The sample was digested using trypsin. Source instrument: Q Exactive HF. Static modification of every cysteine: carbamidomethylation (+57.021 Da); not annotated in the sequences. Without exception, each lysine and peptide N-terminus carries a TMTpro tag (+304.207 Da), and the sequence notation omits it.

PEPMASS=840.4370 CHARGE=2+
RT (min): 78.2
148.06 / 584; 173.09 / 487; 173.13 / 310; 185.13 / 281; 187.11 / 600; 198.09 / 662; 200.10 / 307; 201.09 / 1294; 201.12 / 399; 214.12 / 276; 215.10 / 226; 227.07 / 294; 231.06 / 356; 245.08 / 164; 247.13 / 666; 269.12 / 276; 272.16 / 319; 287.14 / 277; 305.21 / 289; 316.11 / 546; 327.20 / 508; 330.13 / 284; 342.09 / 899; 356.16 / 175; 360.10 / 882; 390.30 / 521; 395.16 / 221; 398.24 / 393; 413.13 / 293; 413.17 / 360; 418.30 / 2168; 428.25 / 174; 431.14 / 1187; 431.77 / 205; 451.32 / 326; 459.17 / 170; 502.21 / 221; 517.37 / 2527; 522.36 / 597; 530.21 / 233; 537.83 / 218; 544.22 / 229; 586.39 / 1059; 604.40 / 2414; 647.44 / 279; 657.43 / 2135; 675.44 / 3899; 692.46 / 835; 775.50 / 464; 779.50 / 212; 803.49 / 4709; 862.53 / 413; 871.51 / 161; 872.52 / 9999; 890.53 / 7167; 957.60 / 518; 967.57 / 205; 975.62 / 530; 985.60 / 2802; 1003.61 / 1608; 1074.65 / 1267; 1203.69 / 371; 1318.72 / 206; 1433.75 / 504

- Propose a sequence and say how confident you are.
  {"IVSAQSLAEDDVE": "99%"}

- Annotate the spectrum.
  148.06 is y1; 247.13 is y2; 418.30 is b1; 517.37 is b2; 604.40 is b3; 675.44 is b4; 803.49 is b5; 890.53 is b6; 1003.61 is b7; 1074.65 is b8; 1203.69 is b9; 1318.72 is b10; 1433.75 is b11; 459.17 is y4-H2O; 586.39 is b3-H2O; 657.43 is b4-H2O; 872.52 is b6-H2O; 985.60 is b7-H2O; 390.30 is a1; 647.44 is a4; 775.50 is a5; 862.53 is a6; 975.62 is a7; 173.09 is int. AE-CO; 173.13 is int. SL-CO; 185.13 is int. LA; 187.11 is int. VS; 200.10 is int. AQ; 201.09 is int. AE; 201.12 is int. SL; 215.10 is int. DV; 227.07 is int. ED-H2O; 231.06 is int. DD; 245.08 is int. ED; 269.12 is int. SAQ-H2O; 272.16 is int. SLA; 287.14 is int. SAQ; 316.11 is int. AED; 330.13 is int. DDV; 342.09 is int. EDD-H2O; 360.10 is int. EDD; 431.14 is int. AEDD; 305.21 is intact tag

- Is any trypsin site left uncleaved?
  Count: 0.